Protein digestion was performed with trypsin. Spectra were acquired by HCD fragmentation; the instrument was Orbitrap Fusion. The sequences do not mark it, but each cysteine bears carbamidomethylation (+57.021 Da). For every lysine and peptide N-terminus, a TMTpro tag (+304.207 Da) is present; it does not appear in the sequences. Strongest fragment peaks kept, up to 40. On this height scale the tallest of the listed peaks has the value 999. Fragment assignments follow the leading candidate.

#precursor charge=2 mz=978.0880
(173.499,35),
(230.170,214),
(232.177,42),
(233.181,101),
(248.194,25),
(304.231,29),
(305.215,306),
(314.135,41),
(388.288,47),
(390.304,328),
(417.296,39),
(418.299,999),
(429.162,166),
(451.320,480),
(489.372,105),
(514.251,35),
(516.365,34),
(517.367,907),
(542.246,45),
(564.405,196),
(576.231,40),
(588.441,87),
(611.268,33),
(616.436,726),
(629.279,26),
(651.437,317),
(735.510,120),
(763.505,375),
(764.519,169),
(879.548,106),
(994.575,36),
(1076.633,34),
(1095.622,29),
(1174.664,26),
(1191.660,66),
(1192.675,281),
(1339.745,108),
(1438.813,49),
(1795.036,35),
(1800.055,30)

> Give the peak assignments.
451.320 [y1 +K] | 564.405 [y2 +L] | 651.437 [y3 +S] | 764.519 [y4 +I] | 879.548 [y5 +D] | 994.575 [y6 +D] | 1095.622 [y7 +T] | 1192.675 [y8 +P] | 1339.745 [y9 +F] | 1438.813 [y10 +V] | 418.299 [b1 +L] | 517.367 [b2 +V] | 616.436 [b3 +V] | 763.505 [b4 +F] | 1076.633 [b7 +PTD] | 1191.660 [b8 +D] | 1174.664 [y8-H2O] | 390.304 [a1] | 489.372 [a2] | 588.441 [a3] | 735.510 [a4] | 314.135 [PTD internal] | 429.162 [PTDD internal] | 542.246 [PTDDI internal] | 629.279 [PTDDIS internal] | 305.215 [intact tag]

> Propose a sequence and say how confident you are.
  LVVFPTDDISLK - almost certain

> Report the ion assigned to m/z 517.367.
Peak at m/z 517.367, assigned b2: the first 2 residues (LV), charge 1+.

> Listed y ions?
y1, y2, y3, y4, y5, y6, y7, y8, y9 and y10.